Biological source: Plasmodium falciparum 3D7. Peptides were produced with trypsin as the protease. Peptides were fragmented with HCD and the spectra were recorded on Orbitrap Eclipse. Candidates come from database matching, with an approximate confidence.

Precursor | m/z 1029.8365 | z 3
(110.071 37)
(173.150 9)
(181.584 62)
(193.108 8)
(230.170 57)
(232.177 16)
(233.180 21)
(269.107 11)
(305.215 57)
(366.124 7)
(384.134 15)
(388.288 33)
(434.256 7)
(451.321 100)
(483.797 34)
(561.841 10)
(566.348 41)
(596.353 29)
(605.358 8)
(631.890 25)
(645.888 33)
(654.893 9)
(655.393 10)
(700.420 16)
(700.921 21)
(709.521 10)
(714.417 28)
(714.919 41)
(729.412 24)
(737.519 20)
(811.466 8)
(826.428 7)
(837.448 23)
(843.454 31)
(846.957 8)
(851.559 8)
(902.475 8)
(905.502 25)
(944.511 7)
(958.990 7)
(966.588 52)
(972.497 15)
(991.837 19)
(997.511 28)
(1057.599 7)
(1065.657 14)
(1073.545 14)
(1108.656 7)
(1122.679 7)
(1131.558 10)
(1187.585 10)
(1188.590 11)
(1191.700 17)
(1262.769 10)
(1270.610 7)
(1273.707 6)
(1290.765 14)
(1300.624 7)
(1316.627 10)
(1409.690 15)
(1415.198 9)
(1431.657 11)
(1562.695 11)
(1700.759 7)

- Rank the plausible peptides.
  [TMTpro]-K[TMTpro]NDVGS[Phospho]VHMDENTENYDK[TMTpro] 99%

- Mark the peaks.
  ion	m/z
y(1)	451.321
y(2)	566.348
y(3)	729.412
y(4)	843.454
y(5)	972.497
y(6)	1073.545
y(7)	1187.585
y(8)	1316.627
y(9)	1431.657
y(10)	1562.695
b(1)	737.519
b(2)	851.559
b(3)	966.588
b(3)++	483.797
b(4)	1065.657
b(5)	1122.679
b(5)++	561.841
y(4)-NH3	826.428
b(6)-H3PO4	1191.700
b(6)-H3PO4++	596.353
b(7)-H3PO4	1290.765
b(7)-H3PO4++	645.888
b(8)-H3PO4++	714.417
b(10)-H3PO4++	837.448
b(12)-H3PO4++	958.990
a(1)	709.521
HM internal	269.107
HMD internal	384.134
immonium H	110.071
tag ion	305.215
b(8)-H3PO4++ iso1	714.919
y(7) iso1	1188.590

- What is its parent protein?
  Chromatin remodeling protein (PF3D7_1104200, Q8IIW0), residues 20 to 37.

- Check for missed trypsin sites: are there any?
  The count is 1, after K1.